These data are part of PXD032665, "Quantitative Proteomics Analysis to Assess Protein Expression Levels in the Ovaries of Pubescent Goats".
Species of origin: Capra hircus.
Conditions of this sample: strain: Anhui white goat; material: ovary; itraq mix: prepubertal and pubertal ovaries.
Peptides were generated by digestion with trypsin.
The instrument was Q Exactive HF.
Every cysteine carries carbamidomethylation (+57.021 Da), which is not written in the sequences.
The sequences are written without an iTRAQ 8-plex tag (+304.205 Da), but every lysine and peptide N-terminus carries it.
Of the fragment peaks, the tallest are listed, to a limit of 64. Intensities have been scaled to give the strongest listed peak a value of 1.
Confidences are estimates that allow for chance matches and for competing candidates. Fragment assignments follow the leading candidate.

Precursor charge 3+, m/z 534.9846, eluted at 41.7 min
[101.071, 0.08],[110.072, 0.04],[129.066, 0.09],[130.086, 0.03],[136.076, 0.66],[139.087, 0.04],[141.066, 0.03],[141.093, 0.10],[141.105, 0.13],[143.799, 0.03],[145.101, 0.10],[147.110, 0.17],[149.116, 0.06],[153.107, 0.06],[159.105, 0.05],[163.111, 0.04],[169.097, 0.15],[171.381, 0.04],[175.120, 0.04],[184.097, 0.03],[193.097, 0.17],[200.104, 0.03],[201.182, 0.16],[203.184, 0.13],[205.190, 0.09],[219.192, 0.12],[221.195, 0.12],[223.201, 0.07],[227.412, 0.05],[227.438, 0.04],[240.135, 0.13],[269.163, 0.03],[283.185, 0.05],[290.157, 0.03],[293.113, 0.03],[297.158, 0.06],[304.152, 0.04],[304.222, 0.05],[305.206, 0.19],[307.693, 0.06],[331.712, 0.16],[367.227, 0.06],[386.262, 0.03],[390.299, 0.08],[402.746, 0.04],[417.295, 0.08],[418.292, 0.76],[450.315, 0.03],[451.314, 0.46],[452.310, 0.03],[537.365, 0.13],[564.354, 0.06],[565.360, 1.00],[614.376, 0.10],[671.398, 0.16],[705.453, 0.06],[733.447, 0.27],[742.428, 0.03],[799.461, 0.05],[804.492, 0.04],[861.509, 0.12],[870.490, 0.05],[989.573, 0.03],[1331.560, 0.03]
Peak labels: 451.314 y1, 614.376 y2, 307.693 y2^2, 671.398 y3, 742.428 y4, 799.461 y5, 870.490 y6, 418.292 b1, 565.360 b2, 733.447 b4, 804.492 b5, 861.509 b6, 989.573 b8, 390.299 a1, 537.365 a2, 705.453 a4, 101.071 internal AG-28, 129.066 internal AG, 169.097 internal PA, 136.076 Imm-Y
Match: IFPAAGAGYK
Probability: 0.99
Modified residues: only the fixed ones | Chemical formula: C62[13C]14H119N17[15N]2O18 | Monoisotopic mass: 1601.9391 Da | Bond coverage: 8 of 9 | Measured neutral mass: 1601.932 Da | Order taken from the database: P3-A4